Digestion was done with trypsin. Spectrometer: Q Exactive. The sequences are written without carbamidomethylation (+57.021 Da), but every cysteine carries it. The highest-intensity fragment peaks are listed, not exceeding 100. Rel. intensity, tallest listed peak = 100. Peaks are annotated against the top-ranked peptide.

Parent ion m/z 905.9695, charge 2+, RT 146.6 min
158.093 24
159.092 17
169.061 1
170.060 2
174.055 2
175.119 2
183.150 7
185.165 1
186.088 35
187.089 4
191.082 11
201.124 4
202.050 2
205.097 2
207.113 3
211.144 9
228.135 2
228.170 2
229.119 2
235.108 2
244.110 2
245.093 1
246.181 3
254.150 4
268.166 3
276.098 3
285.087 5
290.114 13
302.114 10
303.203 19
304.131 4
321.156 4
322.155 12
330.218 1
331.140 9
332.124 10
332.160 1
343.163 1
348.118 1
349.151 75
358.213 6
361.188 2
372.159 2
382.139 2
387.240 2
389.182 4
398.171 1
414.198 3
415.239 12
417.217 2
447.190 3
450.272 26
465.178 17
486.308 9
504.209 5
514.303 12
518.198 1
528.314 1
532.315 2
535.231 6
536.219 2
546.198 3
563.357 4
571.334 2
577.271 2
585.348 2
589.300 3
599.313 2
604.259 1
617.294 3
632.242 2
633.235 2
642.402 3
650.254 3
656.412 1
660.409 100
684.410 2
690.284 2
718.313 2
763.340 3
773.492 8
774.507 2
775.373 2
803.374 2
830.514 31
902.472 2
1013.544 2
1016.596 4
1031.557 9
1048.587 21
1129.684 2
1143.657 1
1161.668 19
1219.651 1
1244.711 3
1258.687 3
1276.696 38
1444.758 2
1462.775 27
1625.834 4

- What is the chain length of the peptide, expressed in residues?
  A total of 15 residues.

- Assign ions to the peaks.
  246.181 y2
303.203 y3
450.272 y4
563.357 y5
660.409 y6
773.492 y7
830.514 y8
1048.587 y9
1161.668 y10
1276.696 y11
1462.775 y12
1625.834 y13
186.088 b2
349.151 b3
535.231 b4
650.254 b5
763.340 b6
228.170 y2-H2O
1031.557 y9-NH3
1258.687 y11-H2O
1444.758 y12-H2O
169.061 b2-NH3
331.140 b3-H2O
332.124 b3-NH3
632.242 b5-H2O
633.235 b5-NH3
158.093 a2
321.156 a3
183.150 int LP-CO
201.124 int DL-CO
205.097 int FG
207.113 int AY-CO
211.144 int LP
229.119 int DL
235.108 int AY
268.166 int GLP
276.098 int W[Dioxidation]G
302.114 int WD
332.160 int LW[Dioxidation]
358.213 int PLF
389.182 int LW[Dioxidation]G
447.190 int DLW[Dioxidation]
465.178 int YWD
504.209 int DLW[Dioxidation]G
514.303 int PLFGV
159.092 W immonium
187.089 b2 M+1

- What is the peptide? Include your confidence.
  1. NAYWDLW[Dioxidation]GLPLFGVK	probable, 90%

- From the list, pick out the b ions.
  b2, b3, b4, b5 and b6.

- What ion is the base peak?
  m/z 660.409 is assigned as y6, that is, the last 6 residues (PLFGVK), charge 1+.

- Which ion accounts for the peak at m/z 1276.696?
  m/z 1276.696, ion y11, the last 11 residues (DLWGLPLFGVK), charge 1+.

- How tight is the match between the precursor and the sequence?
  Theory gives m/z 905.9618; the error is then +8.5 ppm.